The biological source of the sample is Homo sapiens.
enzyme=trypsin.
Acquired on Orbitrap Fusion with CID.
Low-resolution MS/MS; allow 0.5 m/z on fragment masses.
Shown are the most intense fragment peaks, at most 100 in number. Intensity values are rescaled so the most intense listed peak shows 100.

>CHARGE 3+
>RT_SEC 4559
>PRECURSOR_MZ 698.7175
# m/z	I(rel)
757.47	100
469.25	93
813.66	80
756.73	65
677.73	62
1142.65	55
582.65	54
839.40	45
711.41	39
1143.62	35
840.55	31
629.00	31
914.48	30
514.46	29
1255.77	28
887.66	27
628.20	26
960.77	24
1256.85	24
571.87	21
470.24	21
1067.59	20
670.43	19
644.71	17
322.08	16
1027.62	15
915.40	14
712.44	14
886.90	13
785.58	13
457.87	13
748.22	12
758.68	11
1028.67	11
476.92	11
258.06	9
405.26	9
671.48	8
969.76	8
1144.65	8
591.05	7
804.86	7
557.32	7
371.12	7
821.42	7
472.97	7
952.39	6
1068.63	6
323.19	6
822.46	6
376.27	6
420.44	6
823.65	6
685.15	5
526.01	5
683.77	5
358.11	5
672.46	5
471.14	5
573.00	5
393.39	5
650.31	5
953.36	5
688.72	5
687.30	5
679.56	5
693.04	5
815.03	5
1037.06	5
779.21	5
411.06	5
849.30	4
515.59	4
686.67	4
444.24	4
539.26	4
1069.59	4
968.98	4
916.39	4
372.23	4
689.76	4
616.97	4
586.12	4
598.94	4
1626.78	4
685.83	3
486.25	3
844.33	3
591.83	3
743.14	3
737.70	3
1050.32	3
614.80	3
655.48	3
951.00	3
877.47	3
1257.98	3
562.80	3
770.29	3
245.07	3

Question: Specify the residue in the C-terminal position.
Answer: The residue is arginine (R).

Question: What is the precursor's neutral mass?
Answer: 2093.131 Da, i.e. (m/z − 1.00728) × 3.

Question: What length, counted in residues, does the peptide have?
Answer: It contains 15 residues.

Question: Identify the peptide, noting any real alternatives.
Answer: (tmt)-TLLLDELDIQELFM(ox)R (confidence 0.99)

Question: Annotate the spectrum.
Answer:
mz,ion
322.08,y(2)
444.24,b(2)
457.87,b(6)^2
469.25,y(3)
470.24,y(3) isotope
476.92,y(7)^2
514.46,b(7)^2
557.32,b(3)
562.80,b(8)-H2O^2
571.87,b(8)^2
591.05,y(9)^2
628.20,b(9)^2
655.48,y(10)^2
670.43,b(4)
671.48,b(4) isotope
711.41,y(5)
712.44,y(5) isotope
748.22,b(11)-H2O^2
756.73,b(11)^2
785.58,b(5)
813.66,b(12)^2
821.42,y(6)-H2O
839.40,y(6)
840.55,y(6) isotope
886.90,b(13)^2
914.48,b(6)
915.40,b(6) isotope
960.77,b(14)^2
1027.62,b(7)
1028.67,b(7) isotope
1067.59,y(8)
1068.63,y(8) isotope
1142.65,b(8)
1143.62,b(8) isotope
1255.77,b(9)
1256.85,b(9) isotope

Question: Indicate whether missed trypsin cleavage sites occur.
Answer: No.

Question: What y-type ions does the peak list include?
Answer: y2, y3, y5, y6, y7, y8, y9 and y10.